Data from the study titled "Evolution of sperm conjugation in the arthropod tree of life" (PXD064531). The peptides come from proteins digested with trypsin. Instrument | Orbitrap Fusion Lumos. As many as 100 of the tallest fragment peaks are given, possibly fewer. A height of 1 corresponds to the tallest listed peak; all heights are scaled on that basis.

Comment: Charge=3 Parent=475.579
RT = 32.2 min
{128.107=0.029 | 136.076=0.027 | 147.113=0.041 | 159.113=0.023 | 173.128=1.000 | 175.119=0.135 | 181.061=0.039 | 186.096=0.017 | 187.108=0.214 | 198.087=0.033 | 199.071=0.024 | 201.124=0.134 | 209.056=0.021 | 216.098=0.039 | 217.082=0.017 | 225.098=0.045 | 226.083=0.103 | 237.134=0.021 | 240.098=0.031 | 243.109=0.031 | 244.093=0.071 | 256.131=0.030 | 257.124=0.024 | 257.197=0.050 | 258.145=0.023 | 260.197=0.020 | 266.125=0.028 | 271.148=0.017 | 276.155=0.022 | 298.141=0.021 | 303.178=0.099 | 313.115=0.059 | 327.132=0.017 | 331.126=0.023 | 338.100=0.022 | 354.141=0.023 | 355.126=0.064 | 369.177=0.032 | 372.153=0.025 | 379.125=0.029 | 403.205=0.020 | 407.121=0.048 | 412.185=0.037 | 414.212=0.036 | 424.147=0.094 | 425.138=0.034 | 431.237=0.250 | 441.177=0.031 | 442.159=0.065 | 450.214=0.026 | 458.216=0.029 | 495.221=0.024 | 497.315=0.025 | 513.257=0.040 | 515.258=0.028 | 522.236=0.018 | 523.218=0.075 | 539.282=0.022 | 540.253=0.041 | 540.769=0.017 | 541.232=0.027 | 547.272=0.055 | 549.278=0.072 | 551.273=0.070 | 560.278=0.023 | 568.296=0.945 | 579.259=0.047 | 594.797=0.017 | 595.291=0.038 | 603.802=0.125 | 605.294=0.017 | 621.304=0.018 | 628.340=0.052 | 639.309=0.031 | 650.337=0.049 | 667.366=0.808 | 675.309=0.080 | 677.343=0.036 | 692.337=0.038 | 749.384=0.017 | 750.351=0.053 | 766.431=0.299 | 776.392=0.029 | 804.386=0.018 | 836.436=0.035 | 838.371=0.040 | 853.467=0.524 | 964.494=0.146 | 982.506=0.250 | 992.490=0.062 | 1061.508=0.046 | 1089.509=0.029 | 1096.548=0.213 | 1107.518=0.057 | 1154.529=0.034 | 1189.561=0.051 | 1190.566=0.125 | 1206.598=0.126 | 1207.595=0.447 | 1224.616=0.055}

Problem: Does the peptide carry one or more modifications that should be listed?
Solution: No, nothing to report.

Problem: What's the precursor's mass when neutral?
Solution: It is 1423.715 Da, since (m/z − 1.00728) × 3 gives that value.

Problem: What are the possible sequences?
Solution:
1. SLQNESVVHQQR 99%

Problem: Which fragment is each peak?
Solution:
* 159.11 = SV-CO internal
* 173.13 = a2
* 175.12 = y1
* 187.11 = SV internal
* 199.07 = ES-H2O internal
* 201.12 = b2
* 216.10 = NE-CO internal
* 217.08 = ES internal
* 226.08 = NE-H2O internal
* 237.13 = VH internal
* 243.11 = QN internal
* 244.09 = NE internal
* 257.12 = QQ internal
* 266.13 = HQ internal
* 303.18 = y2
* 313.12 = NES-H2O internal
* 331.13 = NES internal
* 354.14 = QNE-H2O internal
* 372.15 = QNE internal
* 414.21 = y3-NH3
* 431.24 = y3
* 551.27 = y4-NH3
* 568.30 = y4
* 603.80 = y10-H2O++
* 650.34 = y5-NH3
* 667.37 = y5
* 766.43 = y6
* 836.44 = y7-NH3
* 853.47 = y7
* 964.49 = y8-H2O
* 982.51 = y8
* 1096.55 = y9
* 1206.60 = y10-H2O
* 1207.60 = y10-NH3
* 1224.62 = y10

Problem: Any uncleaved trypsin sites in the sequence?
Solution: No missed sites.

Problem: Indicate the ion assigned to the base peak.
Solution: Identity of m/z 173.128: a2 - the first 2 residues (SL), charge 1+, minus CO.

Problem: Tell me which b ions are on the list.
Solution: b2.